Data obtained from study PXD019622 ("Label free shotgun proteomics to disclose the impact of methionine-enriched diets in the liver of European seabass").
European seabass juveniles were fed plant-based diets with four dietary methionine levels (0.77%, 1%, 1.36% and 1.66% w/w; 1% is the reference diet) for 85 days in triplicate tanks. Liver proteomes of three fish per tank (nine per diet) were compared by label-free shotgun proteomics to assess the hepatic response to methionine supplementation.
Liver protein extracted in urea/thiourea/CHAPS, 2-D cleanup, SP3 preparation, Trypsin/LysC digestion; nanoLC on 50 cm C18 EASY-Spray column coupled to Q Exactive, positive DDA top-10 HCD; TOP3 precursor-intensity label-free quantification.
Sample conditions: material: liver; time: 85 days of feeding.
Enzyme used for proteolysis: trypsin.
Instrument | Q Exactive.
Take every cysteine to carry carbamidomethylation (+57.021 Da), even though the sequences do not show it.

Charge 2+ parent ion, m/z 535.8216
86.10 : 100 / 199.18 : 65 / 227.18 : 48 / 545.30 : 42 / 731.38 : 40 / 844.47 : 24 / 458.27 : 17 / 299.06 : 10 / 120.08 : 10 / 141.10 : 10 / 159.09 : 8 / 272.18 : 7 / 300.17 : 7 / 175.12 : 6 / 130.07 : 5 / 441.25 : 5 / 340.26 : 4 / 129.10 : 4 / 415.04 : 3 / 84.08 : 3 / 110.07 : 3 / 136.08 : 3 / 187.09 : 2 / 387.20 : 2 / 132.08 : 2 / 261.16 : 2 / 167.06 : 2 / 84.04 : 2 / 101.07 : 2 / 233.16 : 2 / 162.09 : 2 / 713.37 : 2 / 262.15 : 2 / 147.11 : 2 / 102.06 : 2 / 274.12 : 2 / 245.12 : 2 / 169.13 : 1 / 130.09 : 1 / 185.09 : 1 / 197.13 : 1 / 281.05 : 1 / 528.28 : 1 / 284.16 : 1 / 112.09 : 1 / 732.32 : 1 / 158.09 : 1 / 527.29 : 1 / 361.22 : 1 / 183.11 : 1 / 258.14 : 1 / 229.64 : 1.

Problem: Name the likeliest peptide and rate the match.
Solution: LIIWSPVSR (0.99)

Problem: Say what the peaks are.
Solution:
86.10  Imm-L/I
112.09  Imm-R-NH3
158.09  y1-NH3
159.09  Imm-W
169.13  int(PV-CO)
175.12  y1
185.09  int(SP)
197.13  int(PV)
199.18  a2
227.18  b2
229.64  y4++
245.12  y2-NH3
262.15  y2
272.18  int(IW-CO)
274.12  int(WS)
284.16  int(SPV)
300.17  int(IW)
340.26  b3
361.22  y3
387.20  int(IWS)
441.25  y4-NH3
458.27  y4
527.29  y5-H2O
528.28  y5-NH3
545.30  y5
713.37  y6-H2O
731.38  y6
844.47  y7

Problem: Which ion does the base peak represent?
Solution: The peak at m/z 86.10 belongs to Imm-L/I, i.e. the immonium ion of leucine or isoleucine.

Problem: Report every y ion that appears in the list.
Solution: y1, y2, y3, y4, y5, y6 and y7.

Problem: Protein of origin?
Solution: Glutathione peroxidase (A0A8P4G275), residues 91 to 99.

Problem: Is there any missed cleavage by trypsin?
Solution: Missed cleavages: none.